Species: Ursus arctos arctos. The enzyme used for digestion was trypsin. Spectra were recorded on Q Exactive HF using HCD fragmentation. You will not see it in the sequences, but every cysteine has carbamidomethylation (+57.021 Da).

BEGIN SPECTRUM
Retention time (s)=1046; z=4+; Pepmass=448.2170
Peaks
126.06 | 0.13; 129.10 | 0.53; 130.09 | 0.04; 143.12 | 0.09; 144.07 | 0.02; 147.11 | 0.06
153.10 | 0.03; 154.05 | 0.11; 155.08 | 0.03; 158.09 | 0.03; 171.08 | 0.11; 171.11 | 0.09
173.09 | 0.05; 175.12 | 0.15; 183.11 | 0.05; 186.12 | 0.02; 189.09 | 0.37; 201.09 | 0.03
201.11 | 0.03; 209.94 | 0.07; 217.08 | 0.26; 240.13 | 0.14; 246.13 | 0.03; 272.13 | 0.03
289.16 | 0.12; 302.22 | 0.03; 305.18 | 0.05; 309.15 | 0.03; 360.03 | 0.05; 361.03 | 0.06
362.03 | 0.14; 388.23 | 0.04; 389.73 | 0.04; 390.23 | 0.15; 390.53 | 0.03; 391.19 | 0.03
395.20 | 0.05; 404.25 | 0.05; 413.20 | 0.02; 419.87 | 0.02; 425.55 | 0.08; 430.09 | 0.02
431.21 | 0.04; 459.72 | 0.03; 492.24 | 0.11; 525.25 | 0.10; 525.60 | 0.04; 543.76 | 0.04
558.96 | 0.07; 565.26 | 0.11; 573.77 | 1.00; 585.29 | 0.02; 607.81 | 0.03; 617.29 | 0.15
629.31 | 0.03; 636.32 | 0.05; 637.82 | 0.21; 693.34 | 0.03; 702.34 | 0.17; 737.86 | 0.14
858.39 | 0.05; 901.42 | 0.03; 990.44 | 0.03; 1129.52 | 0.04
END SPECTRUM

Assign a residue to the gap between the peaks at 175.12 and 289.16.
Difference 114.04, in line with asparagine (N) (residue mass 114.04).

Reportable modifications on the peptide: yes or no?
Negative.

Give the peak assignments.
175.12 y(1) +R, 289.16 y(2) +N, 395.20 y(6)(2+), 459.72 y(7)(2+) +E, 573.77 y(9)(2+) +PM, 637.82 y(10)(2+) +K, 425.55 y(10)(3+), 702.34 y(11)(2+) +E, 737.86 y(12)(2+) +A, 492.24 y(12)(3+), 217.08 b(2) +SE, 158.09 y(1)-17, 272.13 y(2)-17, 901.42 y(7)-17, 1129.52 y(9)-17, 565.26 y(9)-17(2+), 629.31 y(10)-17(2+), 693.34 y(11)-18(2+), 189.09 a(2), 143.12 VA-28 internal, 171.11 VA internal, 173.09 AE-28 internal, 201.09 AE internal

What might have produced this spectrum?
SEVAEKPMETNRENR (confidence 0.99)

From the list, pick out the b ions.
b2.

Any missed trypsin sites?
1, on the C-terminal side of R12.